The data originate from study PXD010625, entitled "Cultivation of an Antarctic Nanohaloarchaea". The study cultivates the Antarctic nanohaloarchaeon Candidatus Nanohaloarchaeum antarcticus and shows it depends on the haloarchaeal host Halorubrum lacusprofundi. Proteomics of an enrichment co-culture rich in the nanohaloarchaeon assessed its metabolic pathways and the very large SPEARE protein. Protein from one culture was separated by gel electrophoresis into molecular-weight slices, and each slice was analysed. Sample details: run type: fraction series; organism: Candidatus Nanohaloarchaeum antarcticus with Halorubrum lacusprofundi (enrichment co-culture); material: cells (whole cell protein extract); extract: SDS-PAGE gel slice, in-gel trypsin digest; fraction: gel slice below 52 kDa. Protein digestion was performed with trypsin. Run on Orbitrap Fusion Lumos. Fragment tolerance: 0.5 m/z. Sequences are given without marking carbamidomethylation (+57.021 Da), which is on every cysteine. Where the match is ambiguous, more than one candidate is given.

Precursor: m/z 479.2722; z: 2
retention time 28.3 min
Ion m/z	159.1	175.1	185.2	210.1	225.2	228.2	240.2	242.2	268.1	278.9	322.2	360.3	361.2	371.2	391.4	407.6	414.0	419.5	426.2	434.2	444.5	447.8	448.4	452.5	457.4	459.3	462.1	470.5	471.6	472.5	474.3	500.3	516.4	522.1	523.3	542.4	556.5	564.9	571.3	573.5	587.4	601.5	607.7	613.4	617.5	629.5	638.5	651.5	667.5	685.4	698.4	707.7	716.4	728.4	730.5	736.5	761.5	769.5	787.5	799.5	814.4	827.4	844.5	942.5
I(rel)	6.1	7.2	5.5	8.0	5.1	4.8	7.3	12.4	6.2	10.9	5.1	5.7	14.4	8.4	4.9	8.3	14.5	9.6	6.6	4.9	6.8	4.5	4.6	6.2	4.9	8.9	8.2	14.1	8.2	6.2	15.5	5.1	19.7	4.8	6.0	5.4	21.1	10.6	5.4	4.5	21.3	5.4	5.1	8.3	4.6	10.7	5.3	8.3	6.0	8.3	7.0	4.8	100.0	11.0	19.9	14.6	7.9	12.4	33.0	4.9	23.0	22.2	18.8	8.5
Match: LQELLGER (very strong)
Elemental formula: C41H72N12O14; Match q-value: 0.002; Residues whose order the peaks leave open: G6-E7
Ions assigned: 175.1 y(1), 361.2 y(3), 474.3 y(4), 587.4 y(5), 716.4 y(6), 844.5 y(7), 242.2 b(2), 371.2 b(3), 457.4 y(4)-NH3, 698.4 y(6)-H2O, 827.4 y(7)-NH3, 414.0 y(7)-H2O++, 225.2 b(2)-NH3, 470.5 p-H2O++